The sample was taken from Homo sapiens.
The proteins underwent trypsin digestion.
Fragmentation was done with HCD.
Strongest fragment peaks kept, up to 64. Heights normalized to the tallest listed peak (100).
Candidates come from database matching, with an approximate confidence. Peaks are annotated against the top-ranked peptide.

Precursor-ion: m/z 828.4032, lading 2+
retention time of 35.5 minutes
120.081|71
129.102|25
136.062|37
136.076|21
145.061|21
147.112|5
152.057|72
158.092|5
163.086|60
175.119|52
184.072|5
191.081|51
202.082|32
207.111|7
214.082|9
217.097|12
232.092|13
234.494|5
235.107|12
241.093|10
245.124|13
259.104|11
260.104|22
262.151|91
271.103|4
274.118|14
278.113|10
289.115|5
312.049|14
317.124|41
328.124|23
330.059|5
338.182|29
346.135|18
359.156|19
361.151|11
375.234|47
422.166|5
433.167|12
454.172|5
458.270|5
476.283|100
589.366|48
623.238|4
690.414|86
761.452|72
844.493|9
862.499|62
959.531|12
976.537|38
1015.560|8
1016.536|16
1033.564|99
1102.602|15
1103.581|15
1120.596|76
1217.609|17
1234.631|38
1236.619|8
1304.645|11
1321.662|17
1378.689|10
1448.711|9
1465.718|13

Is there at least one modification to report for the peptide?
Yes. What should be reported: carbamylation on the N-terminus.

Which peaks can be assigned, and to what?
imm F: 120.081
internal SG: 145.061
y1-NH3+: 158.092
a1+: 163.086
y1+: 175.119
internal SN-H2O: 184.072
b1+: 191.081
internal SN: 202.082
internal SGS-H2O: 214.082
internal SGS: 232.092
internal GSN-H2O: 241.093
y2-NH3+: 245.124
internal GSN: 259.104
b2-H2O+: 260.104
y2+: 262.151
internal SNS-H2O: 271.103
b2+: 278.113
internal SNS: 289.115
b3-H2O+: 317.124
internal SGSN: 346.135
y3+: 375.234
b4+: 422.166
y4-H2O+: 458.270
y4+: 476.283
y5+: 589.366
b6+: 623.238
y6+: 690.414
y7+: 761.452
y8-H2O+: 844.493
y8+: 862.499
y9+: 976.537
y10-H2O+: 1015.560
y10-NH3+: 1016.536
y10+: 1033.564
y11+: 1120.596
y12-NH3+: 1217.609
y12+: 1234.631
y13-NH3+: 1304.645
y13+: 1321.662
y14+: 1378.689
y15+: 1465.718

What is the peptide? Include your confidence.
(carb)-FSGSNSGNTATLTISR - confident, 99%

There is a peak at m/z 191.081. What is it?
You are looking at b1+ at m/z 191.081, which corresponds to the first residue (F), charge 1+.

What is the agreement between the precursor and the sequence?
Using the theoretical m/z of 828.4028, one obtains an error of +0.5 ppm.

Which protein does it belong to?
Immunoglobulin lambda variable 3-9 (IGLV3-9, A0A075B6K5), residues 80 to 95 (other genes whose proteins hold it: 1).

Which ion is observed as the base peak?
The ion y4+ accounts for m/z 476.283: the last 4 residues (TISR), charge 1+.